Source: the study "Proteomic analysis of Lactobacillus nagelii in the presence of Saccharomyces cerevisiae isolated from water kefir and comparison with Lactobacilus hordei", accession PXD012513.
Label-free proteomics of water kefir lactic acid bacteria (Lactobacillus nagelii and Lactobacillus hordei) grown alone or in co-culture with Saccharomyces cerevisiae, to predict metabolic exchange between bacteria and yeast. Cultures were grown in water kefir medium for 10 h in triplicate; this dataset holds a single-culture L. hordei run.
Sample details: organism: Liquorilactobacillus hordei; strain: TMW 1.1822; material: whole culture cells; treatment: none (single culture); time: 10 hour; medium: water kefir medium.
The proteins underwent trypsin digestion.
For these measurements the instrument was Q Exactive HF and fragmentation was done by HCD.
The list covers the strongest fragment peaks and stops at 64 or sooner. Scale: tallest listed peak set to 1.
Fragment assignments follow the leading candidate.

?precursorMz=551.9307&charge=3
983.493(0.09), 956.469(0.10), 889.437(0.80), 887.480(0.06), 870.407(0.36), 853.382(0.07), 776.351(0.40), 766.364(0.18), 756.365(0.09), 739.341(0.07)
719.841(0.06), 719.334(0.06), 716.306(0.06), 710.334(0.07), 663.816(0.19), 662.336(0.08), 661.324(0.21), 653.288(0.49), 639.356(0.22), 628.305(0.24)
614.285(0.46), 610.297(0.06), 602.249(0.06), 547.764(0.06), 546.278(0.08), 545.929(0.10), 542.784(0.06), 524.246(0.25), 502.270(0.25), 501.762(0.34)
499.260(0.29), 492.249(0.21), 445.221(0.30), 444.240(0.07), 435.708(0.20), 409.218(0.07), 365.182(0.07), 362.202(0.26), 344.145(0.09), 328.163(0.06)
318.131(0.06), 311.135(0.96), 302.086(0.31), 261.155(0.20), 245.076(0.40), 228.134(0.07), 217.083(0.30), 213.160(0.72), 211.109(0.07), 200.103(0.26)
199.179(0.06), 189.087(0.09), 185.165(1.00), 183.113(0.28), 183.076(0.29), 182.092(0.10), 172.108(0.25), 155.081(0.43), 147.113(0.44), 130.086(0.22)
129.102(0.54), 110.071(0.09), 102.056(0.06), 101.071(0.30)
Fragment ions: 311.14 is b(3)-NH3, 129.10 is y(1)-H2O, 653.29 is b(6)-H2O, 614.29 is y(10)^2, 147.11 is y(1), 245.08 is int DE, 870.41 is y(7), 217.08 is int DE-CO, 101.07 is a(1), 183.08 is b(2)-NH3, 499.26 is y(4), 362.20 is y(3), 200.10 is b(2), 524.25 is b(5)-H2O, 172.11 is a(2), 628.31 is y(5), 130.09 is y(1)-NH3, 492.25 is y(8)^2, 435.71 is y(7)^2, 261.16 is y(2), 663.82 is y(11)^2, 766.36 is b(7)-H2O, 182.09 is b(2)-H2O, 545.93 is p-H2O^3, 756.37 is y(6), 344.15 is int VDE, 983.49 is y(8), 110.07 is immonium H, 739.34 is y(6)-NH3, 853.38 is y(7)-NH3, 228.13 is int QV, 409.22 is b(4)-H2O, 328.16 is b(3), 719.84 is y(12)-NH3^2 iso1, 547.76 is y(9)-H2O^2, 102.06 is immonium E, 719.33 is y(12)-NH3^2, 610.30 is y(5)-H2O
Peptide candidates:
* QAQVDELNQEHTNK - 99%
Modified residues: none
Molecular formula: C67H108N22O27
Monoisotopic mass: 1652.7754 Da
Mass error: -3.1 ppm
Explained intensity: 58%
Backbone bonds with an ion: 11 of 13
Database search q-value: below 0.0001
Organism: Liquorilactobacillus hordei
Measured neutral mass: 1652.770 Da